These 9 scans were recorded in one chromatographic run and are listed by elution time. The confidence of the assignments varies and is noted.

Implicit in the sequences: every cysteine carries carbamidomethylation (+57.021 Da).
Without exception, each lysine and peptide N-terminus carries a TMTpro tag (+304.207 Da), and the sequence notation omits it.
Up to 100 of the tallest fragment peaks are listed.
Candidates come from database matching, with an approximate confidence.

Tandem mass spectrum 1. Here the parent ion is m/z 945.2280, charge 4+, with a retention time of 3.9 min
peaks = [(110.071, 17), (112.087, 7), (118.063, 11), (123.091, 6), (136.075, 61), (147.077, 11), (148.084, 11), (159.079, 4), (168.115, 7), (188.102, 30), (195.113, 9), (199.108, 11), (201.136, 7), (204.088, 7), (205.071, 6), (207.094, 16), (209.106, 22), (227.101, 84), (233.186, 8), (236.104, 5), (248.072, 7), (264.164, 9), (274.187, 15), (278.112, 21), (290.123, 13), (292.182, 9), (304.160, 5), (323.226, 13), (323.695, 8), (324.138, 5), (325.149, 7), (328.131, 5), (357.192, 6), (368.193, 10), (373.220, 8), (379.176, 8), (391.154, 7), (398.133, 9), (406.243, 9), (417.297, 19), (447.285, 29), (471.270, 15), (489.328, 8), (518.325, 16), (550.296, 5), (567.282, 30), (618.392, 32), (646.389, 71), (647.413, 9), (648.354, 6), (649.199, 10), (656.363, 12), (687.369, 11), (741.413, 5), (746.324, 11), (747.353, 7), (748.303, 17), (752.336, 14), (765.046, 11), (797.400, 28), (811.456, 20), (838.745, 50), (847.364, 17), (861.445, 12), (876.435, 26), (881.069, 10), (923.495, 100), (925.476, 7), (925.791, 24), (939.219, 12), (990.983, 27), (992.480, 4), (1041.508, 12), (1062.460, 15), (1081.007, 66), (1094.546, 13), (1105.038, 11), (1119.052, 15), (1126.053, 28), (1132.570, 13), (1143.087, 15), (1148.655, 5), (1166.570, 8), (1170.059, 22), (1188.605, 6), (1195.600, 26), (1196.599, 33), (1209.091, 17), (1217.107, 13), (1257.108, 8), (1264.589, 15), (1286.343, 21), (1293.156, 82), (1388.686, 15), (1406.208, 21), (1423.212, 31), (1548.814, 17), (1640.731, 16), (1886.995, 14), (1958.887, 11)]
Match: no peptide assigned
Precursor neutral mass: 3776.883 Da

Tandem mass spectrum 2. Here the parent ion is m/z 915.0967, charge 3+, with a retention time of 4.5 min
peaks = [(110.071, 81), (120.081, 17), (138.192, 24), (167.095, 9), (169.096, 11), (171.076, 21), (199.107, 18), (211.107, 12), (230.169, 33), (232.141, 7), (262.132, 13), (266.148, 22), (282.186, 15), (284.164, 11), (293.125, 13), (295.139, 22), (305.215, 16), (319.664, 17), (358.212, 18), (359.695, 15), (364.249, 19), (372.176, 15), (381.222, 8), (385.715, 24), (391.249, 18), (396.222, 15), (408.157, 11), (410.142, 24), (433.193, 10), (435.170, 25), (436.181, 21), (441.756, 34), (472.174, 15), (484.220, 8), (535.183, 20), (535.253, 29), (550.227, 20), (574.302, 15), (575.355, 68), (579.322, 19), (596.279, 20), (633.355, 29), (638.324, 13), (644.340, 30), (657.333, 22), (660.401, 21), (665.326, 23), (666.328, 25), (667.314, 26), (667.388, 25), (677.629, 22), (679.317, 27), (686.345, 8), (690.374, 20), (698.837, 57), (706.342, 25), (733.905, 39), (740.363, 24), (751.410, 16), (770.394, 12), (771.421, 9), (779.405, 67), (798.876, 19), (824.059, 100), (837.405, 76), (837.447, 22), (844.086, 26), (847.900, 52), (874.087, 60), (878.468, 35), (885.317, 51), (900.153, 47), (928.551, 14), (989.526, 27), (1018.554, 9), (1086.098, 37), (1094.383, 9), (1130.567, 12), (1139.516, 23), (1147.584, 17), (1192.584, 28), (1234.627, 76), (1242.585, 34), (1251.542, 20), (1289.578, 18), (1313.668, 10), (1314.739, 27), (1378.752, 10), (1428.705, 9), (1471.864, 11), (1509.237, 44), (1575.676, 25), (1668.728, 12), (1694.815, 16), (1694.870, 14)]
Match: not identified
Precursor neutral mass: 2742.268 Da

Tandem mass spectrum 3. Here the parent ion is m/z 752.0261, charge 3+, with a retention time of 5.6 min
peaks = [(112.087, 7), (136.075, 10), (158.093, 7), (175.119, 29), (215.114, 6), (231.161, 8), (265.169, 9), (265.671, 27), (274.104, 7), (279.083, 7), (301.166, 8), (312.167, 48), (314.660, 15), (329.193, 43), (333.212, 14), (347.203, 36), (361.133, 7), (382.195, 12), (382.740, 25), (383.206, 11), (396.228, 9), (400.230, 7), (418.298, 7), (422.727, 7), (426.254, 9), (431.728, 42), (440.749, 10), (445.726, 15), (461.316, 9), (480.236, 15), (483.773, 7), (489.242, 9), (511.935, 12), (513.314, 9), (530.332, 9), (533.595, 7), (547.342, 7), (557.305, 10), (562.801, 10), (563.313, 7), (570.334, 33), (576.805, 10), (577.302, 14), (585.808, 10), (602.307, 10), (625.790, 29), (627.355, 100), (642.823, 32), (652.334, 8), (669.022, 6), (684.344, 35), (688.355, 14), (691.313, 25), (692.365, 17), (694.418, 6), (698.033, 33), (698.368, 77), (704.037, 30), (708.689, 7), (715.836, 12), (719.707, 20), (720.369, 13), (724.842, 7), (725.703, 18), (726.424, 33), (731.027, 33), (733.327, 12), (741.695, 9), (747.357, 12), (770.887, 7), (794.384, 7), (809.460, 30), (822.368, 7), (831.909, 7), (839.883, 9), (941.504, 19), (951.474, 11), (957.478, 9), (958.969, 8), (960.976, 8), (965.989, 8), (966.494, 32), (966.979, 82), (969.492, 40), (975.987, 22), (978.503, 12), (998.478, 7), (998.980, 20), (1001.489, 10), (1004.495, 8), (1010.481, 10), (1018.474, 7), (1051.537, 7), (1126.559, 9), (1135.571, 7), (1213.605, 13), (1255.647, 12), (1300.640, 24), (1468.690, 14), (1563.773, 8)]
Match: RS(+79.97)YVSSGEMM(+15.99)VGGLAPGR (highly likely, 85%); else RS(+79.97)YVSSGEM(+15.99)MVGGLAPGR (less likely, 15%)
Modified residues: phosphorylation on S2 and oxidation on M10 | Chemical formula: C85[13C]7H154N25[15N]2O32PS2 | Monoisotopic mass: 2253.0608 Da | Backbone bonds with an ion: 13 of 17 | Protein match: Glial fibrillary acidic protein (GFAP, P14136) | Precursor neutral mass: 2253.056 Da
Labelled peaks (first sequence):
mz,ion
175.119,y1
329.193,y3
400.230,y4
513.314,y5
570.334,y6
627.355,y7
726.424,y8
1004.495,y10
461.316,b1
231.161,b1^2
314.660,b2^2
445.726,b4^2
489.242,b5^2
625.790,b8^2
691.313,b9^2
158.093,y1-17
215.114,y2-17
312.167,y3-17
383.206,y4-17
809.460,y9-64
1126.559,y12-64
1213.605,y13-64
530.332,b2-98
265.671,b2-98^2
347.203,b3-98^2
480.236,b5-18^2
483.773,b6-98^2
576.805,b8-98^2
715.836,b10-98^2
274.104,internal SGE
361.133,internal SSGE
112.087,imm. R-17
136.075,imm. Y

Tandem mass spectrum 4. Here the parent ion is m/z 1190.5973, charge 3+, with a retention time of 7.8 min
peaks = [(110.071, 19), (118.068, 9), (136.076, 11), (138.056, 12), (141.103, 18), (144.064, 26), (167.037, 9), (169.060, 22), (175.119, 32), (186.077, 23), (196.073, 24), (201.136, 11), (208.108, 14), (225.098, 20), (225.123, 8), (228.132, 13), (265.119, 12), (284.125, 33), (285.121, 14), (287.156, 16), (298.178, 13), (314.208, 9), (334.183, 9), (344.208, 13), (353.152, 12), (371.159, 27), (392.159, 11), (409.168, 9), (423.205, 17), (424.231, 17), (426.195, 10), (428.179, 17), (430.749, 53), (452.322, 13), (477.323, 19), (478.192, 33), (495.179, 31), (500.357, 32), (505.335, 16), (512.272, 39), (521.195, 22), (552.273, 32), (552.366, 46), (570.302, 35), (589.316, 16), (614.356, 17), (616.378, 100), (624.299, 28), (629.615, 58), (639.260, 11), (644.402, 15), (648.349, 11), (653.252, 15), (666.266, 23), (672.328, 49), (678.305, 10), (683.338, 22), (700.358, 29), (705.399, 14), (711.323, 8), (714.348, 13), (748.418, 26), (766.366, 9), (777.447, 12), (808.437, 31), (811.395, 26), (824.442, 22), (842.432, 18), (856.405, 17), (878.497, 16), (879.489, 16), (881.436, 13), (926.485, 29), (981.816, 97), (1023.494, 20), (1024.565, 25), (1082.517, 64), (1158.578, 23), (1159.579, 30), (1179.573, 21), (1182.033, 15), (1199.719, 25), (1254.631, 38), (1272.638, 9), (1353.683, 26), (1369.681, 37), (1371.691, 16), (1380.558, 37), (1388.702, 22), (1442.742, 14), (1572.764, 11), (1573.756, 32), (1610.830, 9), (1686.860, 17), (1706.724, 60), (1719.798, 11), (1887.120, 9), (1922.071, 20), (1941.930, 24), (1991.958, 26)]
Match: unknown
Precursor neutral mass: 3568.770 Da

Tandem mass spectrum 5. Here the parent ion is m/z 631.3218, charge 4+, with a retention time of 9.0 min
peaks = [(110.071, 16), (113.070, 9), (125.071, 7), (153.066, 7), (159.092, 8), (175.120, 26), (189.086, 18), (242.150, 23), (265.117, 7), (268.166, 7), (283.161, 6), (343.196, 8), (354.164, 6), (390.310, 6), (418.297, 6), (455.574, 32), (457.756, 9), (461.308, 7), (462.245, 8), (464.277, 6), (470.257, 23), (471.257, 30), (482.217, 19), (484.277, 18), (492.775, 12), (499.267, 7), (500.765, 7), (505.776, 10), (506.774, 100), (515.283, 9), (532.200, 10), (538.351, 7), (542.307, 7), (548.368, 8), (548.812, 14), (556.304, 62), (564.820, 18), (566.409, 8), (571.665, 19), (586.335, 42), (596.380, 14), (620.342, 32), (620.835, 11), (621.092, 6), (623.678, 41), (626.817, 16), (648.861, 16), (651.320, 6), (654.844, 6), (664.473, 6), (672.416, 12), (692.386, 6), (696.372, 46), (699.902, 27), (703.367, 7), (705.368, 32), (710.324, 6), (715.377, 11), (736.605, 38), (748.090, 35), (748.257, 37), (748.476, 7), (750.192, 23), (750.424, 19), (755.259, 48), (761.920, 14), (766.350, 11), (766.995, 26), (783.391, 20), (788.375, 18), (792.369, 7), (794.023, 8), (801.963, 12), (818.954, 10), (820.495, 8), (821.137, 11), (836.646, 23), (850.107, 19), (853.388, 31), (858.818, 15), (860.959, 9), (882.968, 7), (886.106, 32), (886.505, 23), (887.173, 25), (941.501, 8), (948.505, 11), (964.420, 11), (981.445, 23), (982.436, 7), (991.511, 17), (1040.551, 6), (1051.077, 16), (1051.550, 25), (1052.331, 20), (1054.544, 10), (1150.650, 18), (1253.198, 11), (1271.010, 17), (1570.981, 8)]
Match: no reliable match
Precursor neutral mass: 2521.258 Da

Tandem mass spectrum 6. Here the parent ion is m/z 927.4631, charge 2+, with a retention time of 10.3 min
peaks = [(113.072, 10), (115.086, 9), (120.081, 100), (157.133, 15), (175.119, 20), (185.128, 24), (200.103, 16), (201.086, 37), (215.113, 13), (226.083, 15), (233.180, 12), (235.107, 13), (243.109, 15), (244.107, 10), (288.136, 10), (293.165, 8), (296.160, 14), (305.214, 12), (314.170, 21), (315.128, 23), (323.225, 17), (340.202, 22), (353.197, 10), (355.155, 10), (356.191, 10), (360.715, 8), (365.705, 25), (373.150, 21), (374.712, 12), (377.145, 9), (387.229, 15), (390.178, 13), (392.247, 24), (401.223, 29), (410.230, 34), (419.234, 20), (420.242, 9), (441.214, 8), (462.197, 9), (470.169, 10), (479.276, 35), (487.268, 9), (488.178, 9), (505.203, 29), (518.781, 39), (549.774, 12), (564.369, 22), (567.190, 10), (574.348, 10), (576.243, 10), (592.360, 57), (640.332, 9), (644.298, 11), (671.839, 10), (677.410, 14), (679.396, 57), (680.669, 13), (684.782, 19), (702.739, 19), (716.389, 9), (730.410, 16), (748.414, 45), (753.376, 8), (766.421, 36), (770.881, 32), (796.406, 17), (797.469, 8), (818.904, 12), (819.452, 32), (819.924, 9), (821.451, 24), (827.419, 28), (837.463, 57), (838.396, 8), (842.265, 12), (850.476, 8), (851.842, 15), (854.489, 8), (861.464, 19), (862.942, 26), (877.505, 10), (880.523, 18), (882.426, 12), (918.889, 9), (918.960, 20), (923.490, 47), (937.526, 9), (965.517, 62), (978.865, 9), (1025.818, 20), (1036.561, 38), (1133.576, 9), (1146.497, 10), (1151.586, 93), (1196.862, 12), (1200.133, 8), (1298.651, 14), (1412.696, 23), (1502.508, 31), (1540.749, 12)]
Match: no peptide assigned
Precursor neutral mass: 1852.912 Da

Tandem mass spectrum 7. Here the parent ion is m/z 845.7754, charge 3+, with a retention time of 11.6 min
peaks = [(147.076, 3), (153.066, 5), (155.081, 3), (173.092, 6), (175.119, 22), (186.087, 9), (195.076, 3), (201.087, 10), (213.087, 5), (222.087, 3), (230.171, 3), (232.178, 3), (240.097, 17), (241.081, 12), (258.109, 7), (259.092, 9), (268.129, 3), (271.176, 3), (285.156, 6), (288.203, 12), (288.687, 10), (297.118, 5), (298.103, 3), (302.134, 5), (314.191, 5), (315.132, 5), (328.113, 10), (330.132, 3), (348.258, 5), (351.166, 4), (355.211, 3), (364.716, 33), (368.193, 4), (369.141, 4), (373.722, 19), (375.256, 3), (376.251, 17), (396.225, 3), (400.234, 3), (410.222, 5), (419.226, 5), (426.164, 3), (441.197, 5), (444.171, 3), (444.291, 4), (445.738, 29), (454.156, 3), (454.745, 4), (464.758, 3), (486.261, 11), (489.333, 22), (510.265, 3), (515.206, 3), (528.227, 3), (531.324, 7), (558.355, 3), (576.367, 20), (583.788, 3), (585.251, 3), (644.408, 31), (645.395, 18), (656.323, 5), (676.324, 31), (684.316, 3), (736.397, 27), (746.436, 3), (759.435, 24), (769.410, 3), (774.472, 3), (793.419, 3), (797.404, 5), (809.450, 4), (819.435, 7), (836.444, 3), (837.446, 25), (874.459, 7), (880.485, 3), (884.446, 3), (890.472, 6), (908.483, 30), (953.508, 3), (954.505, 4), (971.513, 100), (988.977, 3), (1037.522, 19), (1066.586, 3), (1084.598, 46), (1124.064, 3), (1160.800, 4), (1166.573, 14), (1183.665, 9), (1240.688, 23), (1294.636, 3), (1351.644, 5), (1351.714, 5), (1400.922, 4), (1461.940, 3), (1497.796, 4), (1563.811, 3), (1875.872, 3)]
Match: ALSDMQVCLFQEREHVLR (highly likely, 90%)
Modified residues: only the fixed ones | Chemical formula: C103[13C]7H180N30[15N]2O32S2 | Monoisotopic mass: 2534.3058 Da | Backbone bonds with an ion: 6 of 17 | Protein match: Coiled-coil domain-containing protein 77 (CCDC77, Q9BR77) | Precursor neutral mass: 2534.304 Da
Labelled peaks:
mz,ion
175.119,y1
288.203,y2
793.419,y12^2
376.251,b1
489.333,b2
576.367,b3
271.176,y2-17
558.355,b3-18
348.258,a1

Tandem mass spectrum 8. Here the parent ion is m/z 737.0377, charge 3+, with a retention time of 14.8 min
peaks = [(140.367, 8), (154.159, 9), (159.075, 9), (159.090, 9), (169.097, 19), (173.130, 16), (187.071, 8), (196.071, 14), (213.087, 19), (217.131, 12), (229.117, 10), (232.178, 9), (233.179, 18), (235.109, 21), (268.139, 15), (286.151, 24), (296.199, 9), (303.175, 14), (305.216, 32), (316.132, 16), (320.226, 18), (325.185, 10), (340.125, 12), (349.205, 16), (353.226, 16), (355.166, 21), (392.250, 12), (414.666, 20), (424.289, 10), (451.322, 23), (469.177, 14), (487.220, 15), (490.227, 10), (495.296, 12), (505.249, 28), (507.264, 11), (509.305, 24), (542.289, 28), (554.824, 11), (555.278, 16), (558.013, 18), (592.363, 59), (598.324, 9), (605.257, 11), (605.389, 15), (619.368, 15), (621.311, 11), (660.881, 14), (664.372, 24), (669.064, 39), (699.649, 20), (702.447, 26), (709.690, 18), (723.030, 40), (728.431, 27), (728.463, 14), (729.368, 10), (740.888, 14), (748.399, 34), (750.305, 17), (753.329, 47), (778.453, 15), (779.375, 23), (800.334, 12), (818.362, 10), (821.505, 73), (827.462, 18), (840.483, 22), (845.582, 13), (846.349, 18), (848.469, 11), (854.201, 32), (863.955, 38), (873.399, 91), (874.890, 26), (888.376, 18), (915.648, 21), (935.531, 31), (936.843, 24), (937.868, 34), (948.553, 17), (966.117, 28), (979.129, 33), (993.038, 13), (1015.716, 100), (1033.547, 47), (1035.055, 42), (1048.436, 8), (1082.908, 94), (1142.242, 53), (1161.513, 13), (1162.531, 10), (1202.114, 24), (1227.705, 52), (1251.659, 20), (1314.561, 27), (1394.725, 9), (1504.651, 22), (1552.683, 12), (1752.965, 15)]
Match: unknown
Precursor neutral mass: 2208.091 Da

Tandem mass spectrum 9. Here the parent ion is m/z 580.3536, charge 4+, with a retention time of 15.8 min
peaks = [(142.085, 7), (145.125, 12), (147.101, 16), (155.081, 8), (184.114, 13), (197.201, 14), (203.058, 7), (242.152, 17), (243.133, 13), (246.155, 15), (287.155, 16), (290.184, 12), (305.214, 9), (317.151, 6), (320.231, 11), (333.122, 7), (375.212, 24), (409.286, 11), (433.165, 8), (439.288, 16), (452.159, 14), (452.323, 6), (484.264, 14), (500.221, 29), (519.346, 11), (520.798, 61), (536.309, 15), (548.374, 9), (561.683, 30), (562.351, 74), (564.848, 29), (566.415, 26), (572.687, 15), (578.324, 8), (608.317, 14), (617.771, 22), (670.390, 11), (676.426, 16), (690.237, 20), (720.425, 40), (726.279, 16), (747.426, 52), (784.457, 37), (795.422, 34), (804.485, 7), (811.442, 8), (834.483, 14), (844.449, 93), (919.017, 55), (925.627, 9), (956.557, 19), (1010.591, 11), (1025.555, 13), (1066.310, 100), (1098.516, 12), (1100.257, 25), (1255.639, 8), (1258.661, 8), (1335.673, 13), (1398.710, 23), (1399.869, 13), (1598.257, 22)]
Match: none found
Precursor neutral mass: 2317.385 Da

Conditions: Origin (species): Homo sapiens. Sample conditions: run type: fraction series; material: spinal cord tissue; extract: high-pH reversed-phase peptide fraction; fraction: 60. Protease for the digest: trypsin. Mass spectrometer: Orbitrap Astral. Fragmentation method: HCD.